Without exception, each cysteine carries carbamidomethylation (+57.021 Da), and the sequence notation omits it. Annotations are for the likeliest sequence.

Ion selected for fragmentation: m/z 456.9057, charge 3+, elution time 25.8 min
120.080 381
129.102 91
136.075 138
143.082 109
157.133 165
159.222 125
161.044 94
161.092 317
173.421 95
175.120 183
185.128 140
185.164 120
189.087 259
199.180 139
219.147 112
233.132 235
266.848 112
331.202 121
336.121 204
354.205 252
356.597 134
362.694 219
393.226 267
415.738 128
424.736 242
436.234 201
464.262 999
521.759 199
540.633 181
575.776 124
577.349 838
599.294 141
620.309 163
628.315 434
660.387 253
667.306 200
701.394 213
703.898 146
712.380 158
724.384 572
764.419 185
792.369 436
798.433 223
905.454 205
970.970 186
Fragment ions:
| m/z | ion |
|---|---|
| 175.120 | y1 +R |
| 620.309 | y5 |
| 792.369 | y7 +GD |
| 905.454 | y8 +L |
| 521.759 | y9^2 +H |
| 628.315 | y12^2 +AAA |
| 185.128 | b2 +IA |
| 464.262 | b5 +AAH |
| 577.349 | b6 +L |
| 157.133 | a2 |
| 393.226 | int AAHL |
Top hit: IAAAHLGDATSWR (confidence 0.99)
Mods: none
Molecular formula: C60H93N19O18
Calculated mass: 1367.6946 Da
Matched intensity: 39%
Bonds covered: 7 of 12
From protein: LysM domain protein (FEAC_27610, A0A0D8FQV6)
Position in protein: 180-192
Measured neutral mass: 1367.695 Da
Order not shown by the fragments: G7-D8, A9-W12

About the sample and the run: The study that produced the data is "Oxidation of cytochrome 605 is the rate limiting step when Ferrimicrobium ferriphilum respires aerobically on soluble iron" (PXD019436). Sample: Ferrimicrobium acidiphilum DSM 19497. enzyme=trypsin. The instrument was Orbitrap Fusion, and the fragmentation method was HCD.